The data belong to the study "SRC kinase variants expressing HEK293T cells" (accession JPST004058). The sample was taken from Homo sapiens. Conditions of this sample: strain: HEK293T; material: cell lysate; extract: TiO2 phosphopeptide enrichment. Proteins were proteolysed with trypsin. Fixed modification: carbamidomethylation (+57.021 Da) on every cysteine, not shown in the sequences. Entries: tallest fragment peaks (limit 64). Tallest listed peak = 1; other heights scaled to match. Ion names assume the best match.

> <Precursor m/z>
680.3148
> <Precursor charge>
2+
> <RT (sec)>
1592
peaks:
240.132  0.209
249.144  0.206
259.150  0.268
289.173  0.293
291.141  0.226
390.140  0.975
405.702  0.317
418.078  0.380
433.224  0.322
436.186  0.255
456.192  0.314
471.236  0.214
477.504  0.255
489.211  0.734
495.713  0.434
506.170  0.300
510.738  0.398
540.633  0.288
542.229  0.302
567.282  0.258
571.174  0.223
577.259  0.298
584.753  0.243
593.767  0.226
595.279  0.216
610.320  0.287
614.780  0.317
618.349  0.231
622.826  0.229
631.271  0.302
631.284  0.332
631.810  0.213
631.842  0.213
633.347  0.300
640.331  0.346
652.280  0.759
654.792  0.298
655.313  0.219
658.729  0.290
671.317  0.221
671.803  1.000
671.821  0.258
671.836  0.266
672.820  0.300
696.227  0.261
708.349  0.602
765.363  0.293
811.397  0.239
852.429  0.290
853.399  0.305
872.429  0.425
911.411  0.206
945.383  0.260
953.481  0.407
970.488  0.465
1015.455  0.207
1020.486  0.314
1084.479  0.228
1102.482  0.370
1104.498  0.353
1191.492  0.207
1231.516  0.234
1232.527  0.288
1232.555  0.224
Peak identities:
390.140 y(2) +Y[+79.9663]K
489.211 y(3) +V
652.280 y(4) +Y
765.363 y(5) +I
1015.455 y(7) +YS
1102.482 y(8) +S
1231.516 y(9) +E
595.279 b(5)
708.349 b(6) +I
970.488 b(8) +YV
1084.479 y(8)-H2O
240.132 b(2)-H2O
577.259 b(5)-H2O
853.399 b(7)-H2O
671.317 precursor-H2O^2+
671.803 precursor-NH3^2+
506.170 YVY[+79.9663] internal
671.821 precursor-H2O^2+ isotope
1232.527 y(9) isotope
Peptide call: KESYSIYVY[+79.9663]K (99%)
Modifications: phosphorylation on Y9
Calculated monoisotopic mass: 1358.6159 Da
Bond coverage: 7 of 9
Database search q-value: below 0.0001
Observed mass: 1358.615 Da
Order taken from the database: Y4-S5, Y9-K10